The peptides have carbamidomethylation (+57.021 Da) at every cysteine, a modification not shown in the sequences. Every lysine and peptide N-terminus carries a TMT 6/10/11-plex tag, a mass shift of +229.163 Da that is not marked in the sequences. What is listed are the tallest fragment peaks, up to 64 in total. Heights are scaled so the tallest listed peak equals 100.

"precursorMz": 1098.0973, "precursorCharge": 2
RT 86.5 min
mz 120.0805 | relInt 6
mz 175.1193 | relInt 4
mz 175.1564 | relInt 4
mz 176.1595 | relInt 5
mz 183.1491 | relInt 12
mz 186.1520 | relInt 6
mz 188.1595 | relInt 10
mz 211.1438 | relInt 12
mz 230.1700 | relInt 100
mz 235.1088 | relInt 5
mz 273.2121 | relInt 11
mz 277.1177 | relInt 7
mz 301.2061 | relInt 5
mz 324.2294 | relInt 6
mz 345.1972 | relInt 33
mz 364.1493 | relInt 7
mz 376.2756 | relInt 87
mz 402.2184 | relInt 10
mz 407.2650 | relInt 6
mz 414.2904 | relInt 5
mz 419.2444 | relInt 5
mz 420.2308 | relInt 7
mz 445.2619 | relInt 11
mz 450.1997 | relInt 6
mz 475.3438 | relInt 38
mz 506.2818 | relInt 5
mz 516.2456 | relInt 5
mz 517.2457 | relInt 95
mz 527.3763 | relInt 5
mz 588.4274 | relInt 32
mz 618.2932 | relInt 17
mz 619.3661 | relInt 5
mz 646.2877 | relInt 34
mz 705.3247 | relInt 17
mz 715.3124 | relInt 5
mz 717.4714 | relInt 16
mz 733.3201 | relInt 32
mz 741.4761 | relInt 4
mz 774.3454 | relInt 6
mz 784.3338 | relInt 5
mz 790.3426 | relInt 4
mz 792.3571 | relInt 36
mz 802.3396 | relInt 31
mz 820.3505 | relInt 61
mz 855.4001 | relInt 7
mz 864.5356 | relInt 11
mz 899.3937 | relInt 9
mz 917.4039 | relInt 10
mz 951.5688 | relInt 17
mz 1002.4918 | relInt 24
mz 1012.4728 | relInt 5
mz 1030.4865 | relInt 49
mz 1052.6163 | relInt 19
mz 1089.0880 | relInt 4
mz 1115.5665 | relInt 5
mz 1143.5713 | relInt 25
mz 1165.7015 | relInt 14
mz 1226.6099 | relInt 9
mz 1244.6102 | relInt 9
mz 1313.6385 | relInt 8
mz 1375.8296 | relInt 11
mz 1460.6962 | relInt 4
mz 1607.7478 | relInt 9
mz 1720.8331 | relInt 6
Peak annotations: 376.2756: y1 | 475.3438: y2 | 588.4274: y3 | 717.4714: y4 | 864.5356: y5 | 951.5688: y6 | 1052.6163: y7 | 1165.7015: y8 | 1375.8296: y10 | 345.1972: b1 | 402.2184: b2 | 517.2457: b3 | 646.2877: b4 | 733.3201: b5 | 820.3505: b6 | 917.4039: b7 | 1030.4865: b8 | 1143.5713: b9 | 1244.6102: b10 | 1607.7478: b13 | 1720.8331: b14 | 715.3124: b5-H2O | 802.3396: b6-H2O | 899.3937: b7-H2O | 1012.4728: b8-H2O | 1226.6099: b10-H2O | 1313.6385: b11-H2O | 1460.6962: b12-H2O | 618.2932: a4 | 705.3247: a5 | 792.3571: a6 | 1002.4918: a8 | 1089.0880: precursor-H2O^2 | 183.1491: PI-CO internal | 211.1438: PI internal | 235.1088: SF internal | 277.1177: FE internal | 324.2294: PIL internal | 364.1493: SFE internal | 120.0805: F immonium | 230.1700: cleaved tag
Match: DGDESSPILTSFELVK
Probability correct: 99%
Modified residues: only the fixed ones; Molecular formula: C92[13C]8H161N19[15N]2O33; Theoretical neutral mass: 2194.1775 Da; Precursor error: +1.2 ppm; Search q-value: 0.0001; Observed mass: 2194.180 Da

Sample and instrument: Species in the dataset: Homo sapiens and Mus musculus. Enzyme: trypsin. Frag. method: HCD.